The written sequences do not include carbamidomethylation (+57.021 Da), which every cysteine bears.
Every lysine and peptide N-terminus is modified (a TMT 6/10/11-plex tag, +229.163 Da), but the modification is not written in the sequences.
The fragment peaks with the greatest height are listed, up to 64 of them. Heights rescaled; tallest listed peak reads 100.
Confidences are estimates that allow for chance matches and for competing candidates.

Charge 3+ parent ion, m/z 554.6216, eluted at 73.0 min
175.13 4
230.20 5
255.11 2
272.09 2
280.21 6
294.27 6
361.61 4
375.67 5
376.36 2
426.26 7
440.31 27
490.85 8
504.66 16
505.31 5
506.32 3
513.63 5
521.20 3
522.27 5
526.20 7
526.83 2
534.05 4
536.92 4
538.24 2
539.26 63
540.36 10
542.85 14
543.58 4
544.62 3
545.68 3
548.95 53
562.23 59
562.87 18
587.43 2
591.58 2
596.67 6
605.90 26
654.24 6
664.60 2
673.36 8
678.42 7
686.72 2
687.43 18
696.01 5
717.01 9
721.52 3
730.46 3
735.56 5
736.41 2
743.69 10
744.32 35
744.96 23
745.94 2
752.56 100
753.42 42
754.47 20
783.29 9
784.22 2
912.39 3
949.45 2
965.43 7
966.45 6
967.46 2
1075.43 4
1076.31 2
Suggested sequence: KYEEDSYNR
P(correct): 0.99
PTMs: only the fixed ones | Monoisotopic mass: 1660.8462 Da | Precursor error: -2.0 ppm | Intensity explained: 48% | Cleavages seen: 8 of 8 | Residues whose order the peaks leave open: none
Fragment annotation: 175.13 y1, 272.09 y2-NH3, 294.27 b1²⁺, 440.31 b3²⁺, 504.66 b4²⁺, 538.24 y8²⁺, 539.26 y4, 540.36 y4 13C, 548.95 prec-H2O³⁺, 562.23 b5²⁺, 587.43 b1, 605.90 b6²⁺, 654.24 y5, 687.43 b7²⁺, 744.32 b8²⁺, 783.29 y6, 784.22 y6 13C, 912.39 y7, 1075.43 y8, 1076.31 y8 13C

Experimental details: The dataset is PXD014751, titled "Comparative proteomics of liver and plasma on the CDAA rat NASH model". The sample was sourced from Rattus norvegicus. Recorded for this sample: strain: Han Wistar (RjHan:WI); time: 12 weeks on diet; diet: CDAA and CSAA animals mixed in one TMT plex. Proteins were subjected to digestion with trypsin. How were the spectra acquired? On Orbitrap Fusion Lumos, using CID. Expect fragment mass errors of up to 0.5 m/z.